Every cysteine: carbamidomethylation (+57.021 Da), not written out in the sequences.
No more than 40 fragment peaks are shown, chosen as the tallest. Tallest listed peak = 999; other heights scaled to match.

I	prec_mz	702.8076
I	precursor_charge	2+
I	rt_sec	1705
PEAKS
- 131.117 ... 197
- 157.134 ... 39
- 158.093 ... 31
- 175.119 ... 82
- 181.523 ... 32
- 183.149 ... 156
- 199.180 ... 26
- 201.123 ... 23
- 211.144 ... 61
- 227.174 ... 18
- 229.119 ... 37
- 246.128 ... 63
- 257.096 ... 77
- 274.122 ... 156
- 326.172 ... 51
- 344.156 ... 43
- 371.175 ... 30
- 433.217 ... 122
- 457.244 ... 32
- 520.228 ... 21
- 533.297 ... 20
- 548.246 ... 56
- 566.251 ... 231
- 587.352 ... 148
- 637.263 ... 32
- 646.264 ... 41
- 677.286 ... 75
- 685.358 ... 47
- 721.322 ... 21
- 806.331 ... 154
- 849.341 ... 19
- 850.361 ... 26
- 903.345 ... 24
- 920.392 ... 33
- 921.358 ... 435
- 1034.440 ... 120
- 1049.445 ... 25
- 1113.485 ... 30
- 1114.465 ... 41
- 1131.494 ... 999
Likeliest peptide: LCPIDEEDSGNR
Probability: 99%
PTMs: only the fixed ones | Monoisotopic mass: 1403.5987 Da | Backbone bonds with an ion: 9 of 11 | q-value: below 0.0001 | Source protein: OST3/OST6 family protein (TGME49_295090, A0A125YXC4) | Species: Toxoplasma gondii | Residues whose order the peaks leave open: S9-N11
Labelled peaks: y1 (175.119), y4 (433.217), y5 (548.246), y6 (677.286), y7 (806.331), y8 (921.358), y9 (1034.440), y10 (1131.494), y10++ (566.251), y11++ (646.264), b2 (274.122), b3 (371.175), y1-NH3 (158.093), y8-H2O (903.345), y10-H2O (1113.485), y10-NH3 (1114.465), y11-H2O++ (637.263), a2 (246.128), int PI-CO (183.149), int ID-CO (201.123), int PI (211.144), int ID (229.119), int PID (326.172)

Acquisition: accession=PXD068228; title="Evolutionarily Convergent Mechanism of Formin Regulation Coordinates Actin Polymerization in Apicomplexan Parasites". Source organism: Toxoplasma gondii ME49. The sample: strain: ME49; extract: in-gel tryptic digest. Proteins were cut into peptides with trypsin. Note that the instrument was Orbitrap Eclipse.